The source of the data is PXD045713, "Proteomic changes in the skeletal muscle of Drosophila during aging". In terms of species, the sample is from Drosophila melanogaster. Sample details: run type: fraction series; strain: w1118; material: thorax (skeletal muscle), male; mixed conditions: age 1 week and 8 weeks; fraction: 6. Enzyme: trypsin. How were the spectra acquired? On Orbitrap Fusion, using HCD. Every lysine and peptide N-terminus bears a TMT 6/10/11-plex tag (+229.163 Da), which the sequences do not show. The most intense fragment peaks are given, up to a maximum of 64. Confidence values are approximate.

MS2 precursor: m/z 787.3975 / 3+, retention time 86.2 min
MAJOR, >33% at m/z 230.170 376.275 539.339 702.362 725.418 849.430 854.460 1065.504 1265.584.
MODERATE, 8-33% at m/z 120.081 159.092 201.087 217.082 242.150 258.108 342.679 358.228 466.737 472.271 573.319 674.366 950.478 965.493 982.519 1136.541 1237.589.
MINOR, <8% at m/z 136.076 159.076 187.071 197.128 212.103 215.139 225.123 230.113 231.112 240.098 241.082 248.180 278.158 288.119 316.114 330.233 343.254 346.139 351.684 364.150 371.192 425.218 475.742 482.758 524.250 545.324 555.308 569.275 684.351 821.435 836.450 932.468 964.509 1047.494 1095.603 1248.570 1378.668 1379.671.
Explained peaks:
y1 +K: 376.275
y2 +Y: 539.339
y3 +W: 725.418
y4 +E: 854.460
y5 +Q: 982.519
y6 +I: 1095.603
b1 +Q: 358.228
b2 +N: 472.271
b3 +T: 573.319
b4 +E: 702.362
b5 +F: 849.430
b6 +T: 950.478
b7 +D: 1065.504
b8 +A: 1136.541
b9 +E: 1265.584
b10 +I: 1378.668
y4-18: 836.450
y5-18: 964.509
y5-17: 965.493
y5-18^2: 482.758
b3-18: 555.308
b4-18: 684.351
b6-18: 932.468
b7-18: 1047.494
a1: 330.233
a3: 545.324
a4: 674.366
a5: 821.435
a9: 1237.589
internal DA-28: 159.076
internal DA: 187.071
internal AE: 201.087
internal TD: 217.082
internal QE-28: 230.113
internal QE-18: 240.098
internal IQ: 242.150
internal QE: 258.108
internal TDA: 288.119
internal DAE: 316.114
internal FTD-18: 346.139
internal FTD: 364.150
internal EIQ: 371.192
imm(F): 120.081
imm(Y): 136.076
imm(W): 159.092
intact tag: 230.170
b10 M+1: 1379.671
Interpretation: QNTEFTDAEIQEWYK (secure)
PTMs: only the fixed ones
Formula: C101[13C]8H160N22[15N]2O34
Theoretical neutral mass: 2359.1738 Da
Protein match: Neurocalcin homolog (Nca, P42325)
Neutral mass: 2359.171 Da
Order not fixed by the main ion series: none